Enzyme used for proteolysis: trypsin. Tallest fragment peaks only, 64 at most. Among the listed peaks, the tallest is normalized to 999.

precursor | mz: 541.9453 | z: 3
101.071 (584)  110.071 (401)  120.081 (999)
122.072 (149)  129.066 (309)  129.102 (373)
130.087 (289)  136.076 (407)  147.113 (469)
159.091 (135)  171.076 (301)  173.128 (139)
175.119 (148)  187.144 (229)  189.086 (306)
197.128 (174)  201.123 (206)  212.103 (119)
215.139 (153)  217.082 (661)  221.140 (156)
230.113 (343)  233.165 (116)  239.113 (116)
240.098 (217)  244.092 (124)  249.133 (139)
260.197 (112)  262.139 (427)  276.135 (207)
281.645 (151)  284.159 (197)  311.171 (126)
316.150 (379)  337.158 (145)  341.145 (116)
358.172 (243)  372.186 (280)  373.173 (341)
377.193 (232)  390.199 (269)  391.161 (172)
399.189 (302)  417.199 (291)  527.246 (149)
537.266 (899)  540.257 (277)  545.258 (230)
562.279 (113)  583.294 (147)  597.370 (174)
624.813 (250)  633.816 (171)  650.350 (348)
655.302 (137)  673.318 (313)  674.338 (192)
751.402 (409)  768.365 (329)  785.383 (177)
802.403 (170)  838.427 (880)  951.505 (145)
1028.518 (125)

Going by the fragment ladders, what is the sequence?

With m/z 541.9453 and charge 3+, the precursor has a neutral mass of 1622.814 Da.

y ions in order from the C-terminus, measured from water plus a proton (19.018):
y1 147.113: +128.095 = K
y2 262.139: +115.026 = D
y3 390.199: +128.060 = Q
y4 537.266: +147.067 = F
y5 650.350: +113.084 = L/I
y6 751.402: +101.052 = T
y7 838.427: +87.025 = S
y8 951.505: +113.078 = L/I
Spacing between the final y ion and MH+: 672.32 = a gap of unknown composition

Reading from the N-terminal end, the b series starts at a proton (1.007):
b2 217.082: +216.075 = possibly D + T, or E + S
b3 316.150: +99.068 = V
b4 417.199: +101.049 = T
b5 545.258: +128.059 = Q
b6 673.318: +128.060 = Q

Together the steps give <gap 216.075>VTQQLSTLFQDK, with each open stretch written as its mass. Each L may be isoleucine.

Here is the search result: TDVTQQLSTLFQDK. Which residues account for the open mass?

- TD: calculated 216.075, observed 216.075
Peptide mass: 1622.815 Da (calculated).

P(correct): 99%
Ions assigned:
101.071 imm(Q)
120.081 imm(F)
129.102 y1-H2O
130.087 y1-NH3
147.113 y1
173.128 VT-CO internal
187.144 TL-CO internal
189.086 a2
197.128 TL-H2O internal
201.123 VT internal
212.103 TQ-H2O internal
215.139 TL internal
217.082 b2
230.113 TQ internal
244.092 QD internal
262.139 y2
276.135 FQ internal
316.150 b3
358.172 TQQ internal
372.186 y3-H2O
373.173 y3-NH3
390.199 y3
391.161 FQD internal
399.189 b4-H2O
417.199 b4
527.246 b5-H2O
537.266 y4
545.258 b5
650.350 y5
655.302 b6-H2O
673.318 b6
751.402 y6
838.427 y7
951.505 y8